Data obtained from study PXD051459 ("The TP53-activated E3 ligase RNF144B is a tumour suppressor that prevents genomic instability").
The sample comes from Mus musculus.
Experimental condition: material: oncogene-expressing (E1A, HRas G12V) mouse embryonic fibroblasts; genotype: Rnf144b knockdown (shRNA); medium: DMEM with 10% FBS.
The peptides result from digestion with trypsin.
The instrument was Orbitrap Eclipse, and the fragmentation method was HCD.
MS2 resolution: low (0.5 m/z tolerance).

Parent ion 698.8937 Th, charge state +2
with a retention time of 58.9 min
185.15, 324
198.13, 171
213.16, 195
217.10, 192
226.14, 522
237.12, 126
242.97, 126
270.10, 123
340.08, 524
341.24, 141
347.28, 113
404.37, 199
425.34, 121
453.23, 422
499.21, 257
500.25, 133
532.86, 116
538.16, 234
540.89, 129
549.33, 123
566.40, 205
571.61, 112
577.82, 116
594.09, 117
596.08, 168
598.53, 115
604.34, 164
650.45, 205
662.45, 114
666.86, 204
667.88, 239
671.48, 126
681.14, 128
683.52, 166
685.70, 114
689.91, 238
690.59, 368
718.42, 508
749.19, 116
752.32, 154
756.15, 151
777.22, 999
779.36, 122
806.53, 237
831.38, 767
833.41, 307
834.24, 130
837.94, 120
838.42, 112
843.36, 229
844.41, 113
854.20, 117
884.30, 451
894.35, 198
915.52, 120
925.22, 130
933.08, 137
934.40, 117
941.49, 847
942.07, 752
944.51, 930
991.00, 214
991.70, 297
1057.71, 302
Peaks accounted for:
ion	m/z
y3+ +SIK	347.28
y4+ +G	404.37
y6+ +AE	604.34
y7+ +N	718.42
y8+ +I	831.38
y9+ +L	944.51
y10+ +L	1057.71
y12++ +QN	650.45
b2+ +PQ	226.14
b3+ +N	340.08
b4+ +L	453.23
b5+ +L	566.40
b5-NH3+	549.33
b6-NH3+	662.45
a2+	198.13
a4+	425.34
p-H2O++	689.91
Possible sequences:
1. PQNLLINAEGSIK: 99%
Mass error: +0.5 ppm | Backbone bonds with an ion: 9 of 12 | Protein: Cyclin-dependent kinase 2 (Cdk2, P97377) | Neutral mass: 1395.773 Da